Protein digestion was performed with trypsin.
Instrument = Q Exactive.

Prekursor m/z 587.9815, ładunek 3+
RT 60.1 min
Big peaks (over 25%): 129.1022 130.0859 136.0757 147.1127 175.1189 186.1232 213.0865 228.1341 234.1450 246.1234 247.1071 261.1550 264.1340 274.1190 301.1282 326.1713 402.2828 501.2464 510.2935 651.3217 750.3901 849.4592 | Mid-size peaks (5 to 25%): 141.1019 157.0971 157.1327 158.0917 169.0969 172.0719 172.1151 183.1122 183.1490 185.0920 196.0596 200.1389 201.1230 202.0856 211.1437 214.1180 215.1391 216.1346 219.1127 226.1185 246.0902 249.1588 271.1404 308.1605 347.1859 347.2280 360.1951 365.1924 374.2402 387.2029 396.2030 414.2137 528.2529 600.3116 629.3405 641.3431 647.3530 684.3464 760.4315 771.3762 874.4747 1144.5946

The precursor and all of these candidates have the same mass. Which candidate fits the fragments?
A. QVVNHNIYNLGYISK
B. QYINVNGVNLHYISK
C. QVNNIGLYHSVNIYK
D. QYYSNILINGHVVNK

Answer: B (QYINVNGVNLHYISK). Matched b and y ions per candidate: 5 for A, 8 for B, 2 for C and 2 for D.

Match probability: 99%
Annotation:
- 129.10: y1-H2O
- 130.09: y1-NH3
- 136.08: immonium Y
- 147.11: y1
- 216.13: y2-H2O
- 234.15: y2
- 264.13: a2
- 271.14: VNG internal
- 274.12: b2-H2O
- 347.23: y3
- 365.19: NLH internal
- 387.20: b3-H2O
- 414.21: LHY internal
- 501.25: b4-H2O
- 510.29: y4
- 528.25: NLHY internal
- 600.31: b5-H2O
- 629.34: y5-H2O
- 647.35: y5
- 760.43: y6
- 771.38: b7-H2O
- 874.47: y7
- 1144.59: y10